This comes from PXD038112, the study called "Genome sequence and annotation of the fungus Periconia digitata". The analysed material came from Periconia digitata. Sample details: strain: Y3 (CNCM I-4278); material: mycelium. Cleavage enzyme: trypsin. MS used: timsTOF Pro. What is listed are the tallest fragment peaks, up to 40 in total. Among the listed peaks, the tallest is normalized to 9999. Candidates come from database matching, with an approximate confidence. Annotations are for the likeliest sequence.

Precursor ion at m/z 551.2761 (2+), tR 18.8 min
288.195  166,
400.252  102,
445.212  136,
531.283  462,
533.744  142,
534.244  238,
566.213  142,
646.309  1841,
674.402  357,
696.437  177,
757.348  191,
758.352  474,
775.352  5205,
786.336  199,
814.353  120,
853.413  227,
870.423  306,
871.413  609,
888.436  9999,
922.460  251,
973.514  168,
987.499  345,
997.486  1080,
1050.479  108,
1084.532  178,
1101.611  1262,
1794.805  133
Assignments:
y4	531.28
y5	646.31
y6	775.35
y7	888.44
y8	987.50
b7	814.35
y6-H2O	757.35
y7-H2O	870.42
y7-NH3	871.41
Call: NVLEDNELR, probability 99%
Precursor error: -7.8 ppm; Backbone bonds with an ion: 6 of 8; Protein match: Monothiol glutaredoxin-5, mitochondrial (PDIGIT_LOCUS11315, A0A9W4UPV0); Protein's organism: Periconia digitata; Specificity: one end was not made by the enzyme